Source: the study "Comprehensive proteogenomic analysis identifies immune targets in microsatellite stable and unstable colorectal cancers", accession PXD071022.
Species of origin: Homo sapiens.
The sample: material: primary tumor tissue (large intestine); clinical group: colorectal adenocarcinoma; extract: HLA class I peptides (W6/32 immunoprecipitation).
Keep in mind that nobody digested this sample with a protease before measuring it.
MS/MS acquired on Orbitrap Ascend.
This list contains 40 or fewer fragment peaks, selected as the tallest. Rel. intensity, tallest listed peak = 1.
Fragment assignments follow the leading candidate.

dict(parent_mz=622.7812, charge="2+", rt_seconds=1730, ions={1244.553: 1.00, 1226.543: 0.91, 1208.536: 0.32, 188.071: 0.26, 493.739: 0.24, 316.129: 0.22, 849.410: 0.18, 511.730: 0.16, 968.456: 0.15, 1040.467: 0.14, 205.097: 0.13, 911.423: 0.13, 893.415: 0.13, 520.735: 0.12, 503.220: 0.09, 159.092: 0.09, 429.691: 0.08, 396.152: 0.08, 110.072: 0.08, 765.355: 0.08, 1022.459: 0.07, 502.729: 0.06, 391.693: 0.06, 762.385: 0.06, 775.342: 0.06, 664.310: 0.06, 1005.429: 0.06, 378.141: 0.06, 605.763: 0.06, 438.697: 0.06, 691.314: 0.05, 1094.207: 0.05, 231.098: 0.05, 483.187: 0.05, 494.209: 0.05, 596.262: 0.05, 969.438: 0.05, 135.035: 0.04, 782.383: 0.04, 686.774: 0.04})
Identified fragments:
y1+ +W 205.097
y6+ 762.385
y7+ +S 849.410
y8++ +H 493.739
b3+ +EEH 396.152
b4+ +S 483.187
b8+ 911.423
b9+ +E 1040.467
b9++ 520.735
y2-H2O+ 316.129
y8-H2O+ 968.456
y8-NH3+ 969.438
b3-H2O+ 378.141
b6-H2O+ 664.310
b7-H2O+ 765.355
b8-H2O+ 893.415
b9-H2O+ 1022.459
b9-H2O++ 511.730
a2+ 231.098
p+ 1244.553
imm(H) 110.072
imm(W) 159.092
Possible identities:
1) EEHSKATQEW (prob. 99%)
Modifications: none
Share of listed intensity explained: 59%
Cleavages seen: 5 of 9
Measured neutral mass: 1243.548 Da
Order taken from the database: K5-Q8